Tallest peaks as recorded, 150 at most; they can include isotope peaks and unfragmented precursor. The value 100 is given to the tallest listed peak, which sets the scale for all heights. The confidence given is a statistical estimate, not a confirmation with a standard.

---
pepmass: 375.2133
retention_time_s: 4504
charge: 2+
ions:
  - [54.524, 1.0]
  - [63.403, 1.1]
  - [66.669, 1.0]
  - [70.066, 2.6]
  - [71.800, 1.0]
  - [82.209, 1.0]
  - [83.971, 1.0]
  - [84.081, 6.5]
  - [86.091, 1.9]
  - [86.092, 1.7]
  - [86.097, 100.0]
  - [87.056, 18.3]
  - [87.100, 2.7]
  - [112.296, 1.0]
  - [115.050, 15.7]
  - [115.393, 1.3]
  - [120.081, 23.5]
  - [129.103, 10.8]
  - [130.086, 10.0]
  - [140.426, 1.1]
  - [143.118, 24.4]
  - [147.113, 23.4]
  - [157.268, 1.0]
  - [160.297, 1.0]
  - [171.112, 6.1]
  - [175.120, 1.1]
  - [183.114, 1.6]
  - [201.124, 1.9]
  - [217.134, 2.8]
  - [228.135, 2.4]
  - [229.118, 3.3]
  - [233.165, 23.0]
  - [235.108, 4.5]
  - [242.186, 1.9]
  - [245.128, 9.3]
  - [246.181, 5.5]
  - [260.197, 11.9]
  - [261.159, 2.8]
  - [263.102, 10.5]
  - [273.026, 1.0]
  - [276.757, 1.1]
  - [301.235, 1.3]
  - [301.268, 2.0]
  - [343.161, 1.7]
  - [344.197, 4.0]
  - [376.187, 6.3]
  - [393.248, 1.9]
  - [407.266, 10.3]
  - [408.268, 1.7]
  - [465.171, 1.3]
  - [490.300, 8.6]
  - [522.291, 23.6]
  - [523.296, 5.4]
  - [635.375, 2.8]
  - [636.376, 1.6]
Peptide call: GGLDFLK (confidence 99%)
Explained intensity: 86%
Bond coverage: 5 of 6
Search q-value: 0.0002
Measured neutral mass: 748.412 Da
Assigned peaks: 147.113 y1, 260.197 y2, 407.266 y3, 522.291 y4, 635.375 y5, 115.050 b2, 228.135 b3, 343.161 b4, 129.103 y1-H2O, 130.086 y1-NH3, 242.186 y2-H2O, 87.056 a2, 143.118 int GL-CO, 171.112 int GL, 201.124 int LD-CO, 229.118 int LD, 233.165 int FL-CO, 235.108 int DF-CO, 261.159 int FL, 263.102 int DF, 376.187 int LDF, 84.081 K-NH3 immonium, 86.097 L/I immonium, 120.081 F immonium, 87.100 L/I immonium M+1, 408.268 y3 M+1, 523.296 y4 M+1, 636.376 y5 M+1

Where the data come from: The study isolates and characterises a virophage (PgVV-14T) that co-infects the alga Phaeocystis globosa together with the giant virus PgV-14T. Proteomics was done on purified viral particles, a virophage-only lysate, and infected versus control cells at early, middle and late infection (4, 6 and 8 h). The sample: method: Q Exactive HF. Enzymatic digestion was performed using trypsin. The method of fragmentation was HCD.